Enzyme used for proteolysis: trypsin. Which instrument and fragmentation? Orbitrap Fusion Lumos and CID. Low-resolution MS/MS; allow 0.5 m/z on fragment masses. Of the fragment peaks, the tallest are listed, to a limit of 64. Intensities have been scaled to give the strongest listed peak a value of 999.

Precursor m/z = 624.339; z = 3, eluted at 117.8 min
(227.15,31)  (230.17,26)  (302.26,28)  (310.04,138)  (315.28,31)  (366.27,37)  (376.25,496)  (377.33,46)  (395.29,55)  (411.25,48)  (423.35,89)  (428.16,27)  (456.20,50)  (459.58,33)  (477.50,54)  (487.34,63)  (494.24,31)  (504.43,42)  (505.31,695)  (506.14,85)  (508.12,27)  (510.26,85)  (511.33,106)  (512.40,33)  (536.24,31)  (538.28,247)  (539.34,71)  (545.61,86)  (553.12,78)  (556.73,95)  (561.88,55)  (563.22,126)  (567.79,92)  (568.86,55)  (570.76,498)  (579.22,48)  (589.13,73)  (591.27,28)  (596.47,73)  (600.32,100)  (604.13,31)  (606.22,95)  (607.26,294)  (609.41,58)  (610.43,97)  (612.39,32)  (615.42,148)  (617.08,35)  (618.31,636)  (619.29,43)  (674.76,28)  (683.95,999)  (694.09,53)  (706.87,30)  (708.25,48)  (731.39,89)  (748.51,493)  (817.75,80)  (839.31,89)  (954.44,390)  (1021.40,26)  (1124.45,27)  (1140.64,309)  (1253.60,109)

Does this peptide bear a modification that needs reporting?
Yes. On the peptide: a TMT 6/10/11-plex tag on the N-terminus and a TMT 6/10/11-plex tag on K11.

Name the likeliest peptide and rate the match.
1. [TMT6plex]-VSEYMDWILEK[TMT6plex], 99%

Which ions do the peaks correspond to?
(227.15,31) [unknown]  (230.17,26) [unknown]  (302.26,28) [unknown]  (310.04,138) [y3++]  (315.28,31) [unknown]  (366.27,37) [y4++]  (376.25,496) [y1]  (377.33,46) [y1 13C]  (395.29,55) [unknown]  (411.25,48) [b5-H2O++]  (423.35,89) [unknown]  (428.16,27) [unknown]  (456.20,50) [unknown]  (459.58,33) [y5++]  (477.50,54) [unknown]  (487.34,63) [y2-H2O]  (494.24,31) [unknown]  (504.43,42) [unknown]  (505.31,695) [y2]  (506.14,85) [y2 13C]  (508.12,27) [unknown]  (510.26,85) [unknown]  (511.33,106) [unknown]  (512.40,33) [unknown]  (536.24,31) [unknown]  (538.28,247) [unknown]  (539.34,71) [unknown]  (545.61,86) [unknown]  (553.12,78) [unknown]  (556.73,95) [unknown]  (561.88,55) [b7-H2O++]  (563.22,126) [unknown]  (567.79,92) [unknown]  (568.86,55) [unknown]  (570.76,498) [b7++]  (579.22,48) [unknown]  (589.13,73) [unknown]  (591.27,28) [unknown]  (596.47,73) [unknown]  (600.32,100) [y3-H2O]  (604.13,31) [unknown]  (606.22,95) [unknown]  (607.26,294) [unknown]  (609.41,58) [unknown]  (610.43,97) [unknown]  (612.39,32) [unknown]  (615.42,148) [unknown]  (617.08,35) [unknown]  (618.31,636) [y3]  (619.29,43) [y3 13C]  (674.76,28) [unknown]  (683.95,999) [b9++]  (694.09,53) [unknown]  (706.87,30) [unknown]  (708.25,48) [b4]  (731.39,89) [y4]  (748.51,493) [b10++]  (817.75,80) [unknown]  (839.31,89) [b5]  (954.44,390) [b6]  (1021.40,26) [unknown]  (1124.45,27) [unknown]  (1140.64,309) [b7]  (1253.60,109) [b8]